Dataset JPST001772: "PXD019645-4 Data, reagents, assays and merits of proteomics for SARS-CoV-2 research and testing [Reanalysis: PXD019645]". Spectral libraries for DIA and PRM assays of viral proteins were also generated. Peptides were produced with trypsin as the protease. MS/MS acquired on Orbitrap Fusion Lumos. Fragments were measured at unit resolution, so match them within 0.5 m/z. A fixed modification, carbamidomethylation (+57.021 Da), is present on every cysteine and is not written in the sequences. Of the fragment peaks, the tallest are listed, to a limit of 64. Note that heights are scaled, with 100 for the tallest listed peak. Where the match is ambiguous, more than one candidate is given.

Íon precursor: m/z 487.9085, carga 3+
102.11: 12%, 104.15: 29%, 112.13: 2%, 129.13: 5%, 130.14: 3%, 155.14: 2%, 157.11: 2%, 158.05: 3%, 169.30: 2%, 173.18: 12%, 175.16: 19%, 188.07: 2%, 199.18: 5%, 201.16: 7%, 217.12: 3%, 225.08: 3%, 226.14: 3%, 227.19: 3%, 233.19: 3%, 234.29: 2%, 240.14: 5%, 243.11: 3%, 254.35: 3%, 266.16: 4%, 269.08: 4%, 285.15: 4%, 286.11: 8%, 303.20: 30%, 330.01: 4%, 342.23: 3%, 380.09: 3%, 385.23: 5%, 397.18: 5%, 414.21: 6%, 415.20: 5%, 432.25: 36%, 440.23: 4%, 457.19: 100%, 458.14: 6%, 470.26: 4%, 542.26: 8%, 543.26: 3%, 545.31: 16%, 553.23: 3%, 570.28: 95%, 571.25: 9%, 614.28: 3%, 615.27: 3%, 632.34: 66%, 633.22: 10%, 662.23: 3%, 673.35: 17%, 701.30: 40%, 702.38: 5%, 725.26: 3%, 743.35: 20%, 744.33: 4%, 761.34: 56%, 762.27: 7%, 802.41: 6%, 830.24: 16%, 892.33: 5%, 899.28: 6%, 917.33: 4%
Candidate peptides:
1) RQGDLMESLEQR, probability 0.99
Formula: C58H100N20O22S; Monoisotopic mass: 1460.7042 Da; Explained intensity: 80%; Backbone bonds with an ion: 8 of 11; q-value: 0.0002; Precursor neutral mass: 1460.704 Da
What each peak is: 104.15: imm(M); 129.13: a1; 157.11: y1-H2O; 158.05: y1-NH3; 175.16: y1; 303.20: y2; 414.21: y3-H2O; 432.25: y3; 457.19: b4; 458.14: b4 iso1; 542.26: a5; 545.31: y4; 553.23: b5-NH3; 570.28: b5; 571.25: b5 iso1; 614.28: y5-H2O; 615.27: y5-NH3; 632.34: y5; 633.22: y5 iso1; 673.35: a6; 701.30: b6; 702.38: b6 iso1; 743.35: y6-H2O; 761.34: y6; 762.27: y6 iso1; 830.24: b7; 892.33: y7; 917.33: b8